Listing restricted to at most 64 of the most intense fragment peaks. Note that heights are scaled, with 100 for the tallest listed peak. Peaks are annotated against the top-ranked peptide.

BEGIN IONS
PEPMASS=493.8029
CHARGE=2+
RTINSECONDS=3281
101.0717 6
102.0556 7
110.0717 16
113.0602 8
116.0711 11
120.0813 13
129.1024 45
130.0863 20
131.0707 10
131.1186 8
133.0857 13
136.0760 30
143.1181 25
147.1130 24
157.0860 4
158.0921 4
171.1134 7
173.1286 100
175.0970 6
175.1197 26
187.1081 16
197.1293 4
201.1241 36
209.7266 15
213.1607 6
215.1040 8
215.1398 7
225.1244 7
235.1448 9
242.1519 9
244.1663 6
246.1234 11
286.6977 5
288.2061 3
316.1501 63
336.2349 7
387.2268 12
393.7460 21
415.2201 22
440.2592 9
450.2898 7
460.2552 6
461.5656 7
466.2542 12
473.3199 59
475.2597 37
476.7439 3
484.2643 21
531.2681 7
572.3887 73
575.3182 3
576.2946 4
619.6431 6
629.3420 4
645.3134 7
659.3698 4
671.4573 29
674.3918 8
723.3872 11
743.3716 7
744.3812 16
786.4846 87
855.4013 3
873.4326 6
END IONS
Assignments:
158.0921,y1-NH3
173.1286,a2
175.1197,y1
187.1081,internal-DV-CO
201.1241,b2
215.1040,internal-DV
286.6977,y5^2+
288.2061,y2
316.1501,b3
336.2349,y6^2+
387.2268,a4
393.7460,y7^2+
415.2201,b4
450.2898,y8^2+
473.3199,y4
572.3887,y5
671.4573,y6
786.4846,y7
Possible sequences:
  SLDVVGKIR, 99%
Modified residues: none; Calculated monoisotopic mass: 985.5920 Da; Bond coverage: 7 of 8; Protein match: 5'-AMP-activated protein kinase catalytic subunit alpha-1 (PRKAA1, Q13131); Protein's organism: Homo sapiens; Neutral mass: 985.591 Da; Residues the ladder does not order: G6-K7

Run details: Species of origin: Homo sapiens. Experimental condition: material: cultured breast cancer cells; fraction: 01. Proteins were proteolysed with trypsin. These are HCD spectra.